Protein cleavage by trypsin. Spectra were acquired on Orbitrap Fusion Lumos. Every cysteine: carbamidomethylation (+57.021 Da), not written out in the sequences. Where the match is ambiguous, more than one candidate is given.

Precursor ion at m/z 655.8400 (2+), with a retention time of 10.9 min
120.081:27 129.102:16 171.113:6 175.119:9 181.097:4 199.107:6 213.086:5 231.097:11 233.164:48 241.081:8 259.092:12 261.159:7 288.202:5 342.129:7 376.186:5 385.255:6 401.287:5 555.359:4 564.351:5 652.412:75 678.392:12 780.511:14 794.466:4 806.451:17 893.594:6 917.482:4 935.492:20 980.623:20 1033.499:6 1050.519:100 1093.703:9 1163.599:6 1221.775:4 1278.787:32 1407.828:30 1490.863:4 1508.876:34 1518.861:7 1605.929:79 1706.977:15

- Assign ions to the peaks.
  y1 +R at 175.119; y2 +L at 288.202; y3 +I at 401.287; y4 +Y at 564.351; y5 +N at 678.392; y6 +Q at 806.451; y7 +E at 935.492; y8 +D at 1050.519; y9 +I at 1163.599; b2 +FI at 261.159; b3 +D at 376.186; y7-H2O at 917.482; y8-NH3 at 1033.499; a2 at 233.164; imm F at 120.081

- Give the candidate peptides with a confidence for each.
  FIDEQNYILR
Match confidence: 99%
Also possible: nothing close

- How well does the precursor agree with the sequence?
  m/z (calc) = 655.8406; error = -0.9 ppm.

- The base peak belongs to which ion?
  Assignment for m/z 1050.519: y8, i.e. the last 8 residues (DEQNYILR), charge 1+.

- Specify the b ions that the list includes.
  b2 and b3.